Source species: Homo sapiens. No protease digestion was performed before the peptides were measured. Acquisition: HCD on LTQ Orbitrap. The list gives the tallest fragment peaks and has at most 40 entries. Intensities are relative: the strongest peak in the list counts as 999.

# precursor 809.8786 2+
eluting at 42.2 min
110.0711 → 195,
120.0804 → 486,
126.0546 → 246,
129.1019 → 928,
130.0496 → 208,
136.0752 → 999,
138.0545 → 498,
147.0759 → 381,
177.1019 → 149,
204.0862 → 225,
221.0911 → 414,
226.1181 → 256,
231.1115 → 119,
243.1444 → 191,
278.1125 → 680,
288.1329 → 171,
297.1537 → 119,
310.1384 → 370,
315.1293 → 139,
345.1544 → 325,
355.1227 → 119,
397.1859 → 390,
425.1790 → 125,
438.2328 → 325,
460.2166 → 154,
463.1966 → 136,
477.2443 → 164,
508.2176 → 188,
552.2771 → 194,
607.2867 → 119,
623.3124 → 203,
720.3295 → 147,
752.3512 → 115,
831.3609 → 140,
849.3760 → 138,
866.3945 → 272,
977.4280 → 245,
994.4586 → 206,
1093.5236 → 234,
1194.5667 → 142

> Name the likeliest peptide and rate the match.
YGGFTVQNEANKYQ, probability 99%

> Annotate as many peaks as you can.
imm F at 120.08; y(1)-NH3 at 130.05; imm Y at 136.08; y(1) at 147.08; b(2) at 221.09; int(NK) at 243.14; b(3) at 278.11; y(2) at 310.14; int(NEA) at 315.13; a(4) at 397.19; b(4) at 425.18; y(3) at 438.23; int(ANKY) at 477.24; b(5)-H2O at 508.22; y(4) at 552.28; b(6)-H2O at 607.29; y(5) at 623.31; y(6) at 752.35; y(7) at 866.39; y(8)-NH3 at 977.43; y(8) at 994.46; y(9) at 1093.52; y(10) at 1194.57

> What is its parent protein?
Fibrinogen beta chain (FGB, P02675), residues 356 to 369.

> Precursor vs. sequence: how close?
The expected m/z is 809.8784, making the error +0.2 ppm.

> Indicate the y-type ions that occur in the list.
y1, y2, y3, y4, y5, y6, y7, y8, y9 and y10.

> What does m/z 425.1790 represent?
What appears at m/z 425.1790 is b(4), namely the first 4 residues (YGGF), charge 1+.